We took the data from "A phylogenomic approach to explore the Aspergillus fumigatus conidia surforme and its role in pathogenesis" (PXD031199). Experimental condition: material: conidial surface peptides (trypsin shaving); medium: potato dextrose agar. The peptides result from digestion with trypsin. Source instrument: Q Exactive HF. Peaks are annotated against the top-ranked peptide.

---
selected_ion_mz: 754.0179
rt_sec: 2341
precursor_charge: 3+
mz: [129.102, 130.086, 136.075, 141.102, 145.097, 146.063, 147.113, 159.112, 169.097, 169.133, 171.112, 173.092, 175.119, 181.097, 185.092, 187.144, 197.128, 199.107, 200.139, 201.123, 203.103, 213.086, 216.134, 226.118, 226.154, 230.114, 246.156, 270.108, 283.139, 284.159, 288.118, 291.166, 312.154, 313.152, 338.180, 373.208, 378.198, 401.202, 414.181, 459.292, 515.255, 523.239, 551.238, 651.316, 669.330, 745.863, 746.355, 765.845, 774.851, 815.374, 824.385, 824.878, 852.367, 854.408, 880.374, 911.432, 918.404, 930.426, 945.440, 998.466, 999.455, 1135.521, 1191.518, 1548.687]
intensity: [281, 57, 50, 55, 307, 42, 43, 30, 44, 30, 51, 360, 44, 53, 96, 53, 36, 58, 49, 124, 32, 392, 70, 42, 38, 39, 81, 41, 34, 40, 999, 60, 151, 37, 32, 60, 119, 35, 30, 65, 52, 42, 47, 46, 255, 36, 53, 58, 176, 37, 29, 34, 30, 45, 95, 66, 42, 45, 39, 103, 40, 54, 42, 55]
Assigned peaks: 288.118 -> b3, 213.086 -> internal PD, 173.092 -> b2, 145.097 -> a2, 129.102 -> y1-H2O, 669.330 -> y7, 774.851 -> y18²⁺, 312.154 -> internal PDV, 378.198 -> y4, 998.466 -> y12, 185.092 -> internal PD-CO, 911.432 -> y11, 291.166 -> y3, 373.208 -> a4, 765.845 -> y18-H2O²⁺, 130.086 -> y1-NH3, 141.102 -> internal PA-CO, 1548.687 -> y18, 1135.521 -> y13, 515.255 -> y5, 551.238 -> internal PAGGMH, 651.316 -> y7-H2O, 930.426 -> y21²⁺, 854.408 -> y10, 169.097 -> internal PA, 147.113 -> y1, 226.118 -> internal PAG, 270.108 -> b3-H2O, 815.374 -> y19-H2O²⁺, 197.128 -> internal VP, 401.202 -> b4, 283.139 -> internal PAGG, 414.181 -> internal PAGGM, 169.133 -> internal VP-CO, 824.385 -> y19²⁺
Best match: TADLPDVPAGGMHSGGGAPGHSSGK [secure]
Modifications: none; Elemental formula: C93H146N30O34S; Calculated mass: 2259.0338 Da; Share of listed intensity explained: 75%; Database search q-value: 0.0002; Stretches of unproven order: T1-A2, P5-D6, P8-M12, G16-A18, P19-G20, S23-G24